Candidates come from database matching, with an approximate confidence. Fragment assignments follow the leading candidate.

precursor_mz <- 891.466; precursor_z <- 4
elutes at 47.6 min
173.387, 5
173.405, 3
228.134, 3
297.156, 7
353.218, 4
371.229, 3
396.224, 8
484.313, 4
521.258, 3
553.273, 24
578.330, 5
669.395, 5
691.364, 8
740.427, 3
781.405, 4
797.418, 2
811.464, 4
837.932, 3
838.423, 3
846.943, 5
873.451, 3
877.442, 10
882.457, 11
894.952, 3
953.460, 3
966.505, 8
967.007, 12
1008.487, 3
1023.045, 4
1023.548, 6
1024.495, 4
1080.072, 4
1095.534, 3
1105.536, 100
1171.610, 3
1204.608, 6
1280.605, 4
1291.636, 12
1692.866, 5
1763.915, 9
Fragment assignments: 228.134 -> internal LN, 353.218 -> b4-H2O, 371.229 -> b4, 396.224 -> internal PALN, 484.313 -> b5, 521.258 -> y5, 553.273 -> y10++, 669.395 -> b7, 691.364 -> y7, 740.427 -> b8, 811.464 -> b9, 837.932 -> b18-H2O++, 838.423 -> b18-NH3++, 846.943 -> b18++, 873.451 -> b19-H2O++, 877.442 -> y8, 882.457 -> b19++, 966.505 -> b21++, 967.007 -> b21++ isotope, 1008.487 -> y9, 1023.045 -> b22++, 1023.548 -> b22++ isotope, 1080.072 -> b23++, 1105.536 -> y10, 1171.610 -> b25-NH3++, 1204.608 -> y11, 1291.636 -> y12, 1692.866 -> b18, 1763.915 -> b19
Top hit: AVSLLNAAAGN(+0.98)GIAHTMVAPALNLSVPMWGLSGTEK (85%)
Chemical formula: C157H256N42O48S2 | Monoisotopic mass: 3561.8324 Da | Intensity explained: 86% | Bonds covered: 17 of 35 | Source protein: Uncharacterized protein (FEAC_24950, A0A0D8FU75) | Taxon: Ferrimicrobium acidiphilum | Order not fixed by the main ion series: A1-L4, N6-A7, G10-V18, P20-A21, G30-L31, S32-K36

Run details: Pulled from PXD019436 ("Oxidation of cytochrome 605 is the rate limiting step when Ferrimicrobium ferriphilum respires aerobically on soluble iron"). Species of origin: Ferrimicrobium acidiphilum DSM 19497. Experimental condition: run type: fraction series; strain: DSM 19497; material: cells; fraction: basic reverse phase fraction 07. enzyme=trypsin. Mass spectrometer Orbitrap Fusion, fragmentation HCD.